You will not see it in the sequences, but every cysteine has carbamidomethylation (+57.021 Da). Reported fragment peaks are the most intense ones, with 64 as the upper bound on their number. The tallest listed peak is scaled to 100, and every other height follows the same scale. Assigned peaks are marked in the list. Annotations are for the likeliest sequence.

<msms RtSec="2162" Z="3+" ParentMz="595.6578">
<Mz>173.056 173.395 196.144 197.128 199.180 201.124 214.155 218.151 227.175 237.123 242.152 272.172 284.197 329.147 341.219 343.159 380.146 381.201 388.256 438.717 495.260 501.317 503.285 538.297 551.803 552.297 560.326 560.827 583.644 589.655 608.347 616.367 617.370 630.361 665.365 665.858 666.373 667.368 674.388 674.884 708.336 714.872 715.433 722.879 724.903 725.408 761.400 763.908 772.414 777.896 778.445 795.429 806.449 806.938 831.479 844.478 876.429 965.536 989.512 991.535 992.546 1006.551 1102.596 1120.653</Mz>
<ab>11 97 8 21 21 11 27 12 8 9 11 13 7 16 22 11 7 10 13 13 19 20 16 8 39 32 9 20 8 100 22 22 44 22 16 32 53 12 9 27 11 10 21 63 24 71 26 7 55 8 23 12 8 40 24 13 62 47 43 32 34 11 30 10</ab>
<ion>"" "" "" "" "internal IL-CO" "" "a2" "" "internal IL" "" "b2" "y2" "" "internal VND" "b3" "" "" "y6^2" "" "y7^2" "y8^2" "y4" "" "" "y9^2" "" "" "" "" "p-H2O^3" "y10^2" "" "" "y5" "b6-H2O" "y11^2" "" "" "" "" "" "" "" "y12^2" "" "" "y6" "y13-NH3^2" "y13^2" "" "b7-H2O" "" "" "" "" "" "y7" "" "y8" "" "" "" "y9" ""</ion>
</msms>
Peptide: QIVNDILLDMETKPR
Confidence: 99%
Formula: C77H133N21O25S | Monoisotopic mass: 1783.9502 Da | Mass error: +0.8 ppm | Matched intensity: 46% | Protein match: Type I restriction enzyme endonuclease subunit (hsdR, A0A0D8FU28) | Protein positions: 510-524 | Protein's organism: Ferrimicrobium acidiphilum | Measured neutral mass: 1783.952 Da | Stretches of unproven order: Q1-I2, T12-K13, P14-R15
Another precursor seems to contribute: GDYTDIKFEVLDGIAK, charge 3, m/z 595.31; its peaks: b2 173.06, y2 218.15, y4 388.26, y5 503.29, y6 616.37, y7 715.43, y8 844.48

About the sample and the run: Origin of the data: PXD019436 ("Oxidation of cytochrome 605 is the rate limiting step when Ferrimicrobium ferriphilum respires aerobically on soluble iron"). The sample is from Ferrimicrobium acidiphilum DSM 19497. The sample: run type: fraction series; strain: DSM 19497; material: cells; fraction: basic reverse phase fraction 10. The protease here was trypsin. MS/MS on Orbitrap Fusion, fragmentation by HCD.